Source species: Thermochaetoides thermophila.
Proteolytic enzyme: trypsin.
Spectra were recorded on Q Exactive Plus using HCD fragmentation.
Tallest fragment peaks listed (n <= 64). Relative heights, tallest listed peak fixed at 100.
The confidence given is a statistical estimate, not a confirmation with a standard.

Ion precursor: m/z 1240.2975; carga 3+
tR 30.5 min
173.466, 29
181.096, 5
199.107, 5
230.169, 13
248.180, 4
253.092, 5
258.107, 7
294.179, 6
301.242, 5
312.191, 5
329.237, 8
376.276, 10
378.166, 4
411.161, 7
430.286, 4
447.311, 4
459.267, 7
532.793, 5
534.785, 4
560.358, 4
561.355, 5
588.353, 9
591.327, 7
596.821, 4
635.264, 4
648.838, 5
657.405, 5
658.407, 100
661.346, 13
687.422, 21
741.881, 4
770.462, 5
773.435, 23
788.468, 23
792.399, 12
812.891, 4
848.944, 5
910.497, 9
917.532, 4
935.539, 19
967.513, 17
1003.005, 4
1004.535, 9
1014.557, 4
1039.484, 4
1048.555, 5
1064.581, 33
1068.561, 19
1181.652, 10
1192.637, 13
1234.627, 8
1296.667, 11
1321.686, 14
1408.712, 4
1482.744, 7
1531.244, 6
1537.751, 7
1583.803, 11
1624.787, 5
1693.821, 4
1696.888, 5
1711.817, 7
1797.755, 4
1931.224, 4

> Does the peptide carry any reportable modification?
Yes, report a TMT 6/10/11-plex tag on the N-terminus and a TMT 6/10/11-plex tag on K30.

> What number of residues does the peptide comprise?
30 residues long.

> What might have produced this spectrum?
[TMT6plex]-VTGTVTFEQESESSPTIITWDITGHDPNAK[TMT6plex] (very strong)

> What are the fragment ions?
int PT-H2O 181.096, int PT 199.107, intact tag 230.169, int HD 253.092, int EQ 258.107, int PTI-H2O 294.179, a1 301.242, int PTI 312.191, b1 329.237, y1 376.276, int TFE 378.166, int TGHD 411.161, b2 430.286, y2 447.311, y8 2+ 534.785, a4 560.358, y3 561.355, b4 588.353, y9 2+ 591.327, y10 2+ 648.838, y4 658.407, b5 687.422, y11 2+ 741.881, b6-H2O 770.462, y5 773.435, b6 788.468, y12 2+ 792.399, y13 2+ 848.944, y6 910.497, b7-H2O 917.532, b7 935.539, y7 967.513, y16 2+ 1004.535, b8 1064.581, y8 1068.561, y9 1181.652, b9 1192.637, prec-NH3 3+ 1234.627, y10 1296.667, b10 1321.686, b11 1408.712, y11 1482.744, b26 2+ 1531.244, b12 1537.751, y12 1583.803, b13 1624.787, b14-H2O 1693.821, y13 1696.888, b14 1711.817

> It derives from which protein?
Superoxide dismutase [Cu-Zn] (CTHT_0013440, G0S1F8, Chaetomium thermophilum), residues 14 to 43.

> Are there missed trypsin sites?
No site was missed.